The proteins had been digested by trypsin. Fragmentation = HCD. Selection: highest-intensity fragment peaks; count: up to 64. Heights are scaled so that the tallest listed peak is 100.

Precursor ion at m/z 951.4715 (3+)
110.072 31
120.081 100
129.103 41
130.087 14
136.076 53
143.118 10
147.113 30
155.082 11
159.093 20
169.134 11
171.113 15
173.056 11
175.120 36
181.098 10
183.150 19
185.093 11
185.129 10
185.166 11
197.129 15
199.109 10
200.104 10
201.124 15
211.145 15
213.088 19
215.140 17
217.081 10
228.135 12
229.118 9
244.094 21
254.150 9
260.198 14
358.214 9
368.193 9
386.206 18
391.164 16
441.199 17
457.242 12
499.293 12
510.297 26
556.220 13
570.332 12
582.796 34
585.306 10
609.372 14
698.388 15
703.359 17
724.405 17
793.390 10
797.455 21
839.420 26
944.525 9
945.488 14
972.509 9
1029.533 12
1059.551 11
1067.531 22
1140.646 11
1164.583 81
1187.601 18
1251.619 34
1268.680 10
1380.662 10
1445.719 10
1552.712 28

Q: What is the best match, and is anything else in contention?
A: LGGSALAQVFDQIGDESPDLDDVSYLK 0.90

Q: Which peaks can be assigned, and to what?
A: 120.081 -> immonium F; 129.103 -> y(1)-H2O; 130.087 -> y(1)-NH3; 136.076 -> immonium Y; 143.118 -> a(2); 147.113 -> y(1); 171.113 -> b(2); 173.056 -> internal GD; 185.093 -> internal SP; 185.129 -> internal AL; 200.104 -> internal AQ; 201.124 -> internal DL-CO; 213.088 -> internal PD; 217.081 -> internal ES; 228.135 -> b(3); 229.118 -> internal DL; 244.094 -> internal DQ; 260.198 -> y(2); 368.193 -> b(5)-H2O; 386.206 -> b(5); 391.164 -> internal FDQ; 441.199 -> internal PDLD; 499.293 -> b(6); 510.297 -> y(4); 570.332 -> b(7); 582.796 -> y(10)++; 698.388 -> b(8); 797.455 -> b(9); 839.420 -> y(7); 944.525 -> b(10); 1059.551 -> b(11); 1067.531 -> y(9); 1164.583 -> y(10); 1251.619 -> y(11); 1380.662 -> y(12); 1552.712 -> y(14)

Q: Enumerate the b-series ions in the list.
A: b2, b3, b5, b6, b7, b8, b9, b10 and b11.

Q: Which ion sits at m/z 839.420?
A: The peak at m/z 839.420 belongs to y(7), i.e. the last 7 residues (DDVSYLK), charge 1+.

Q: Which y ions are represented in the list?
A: y1, y2, y4, y7, y9, y10, y11, y12 and y14.

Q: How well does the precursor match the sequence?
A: The mass error is +5.7 ppm, as the calculated m/z is 951.4661.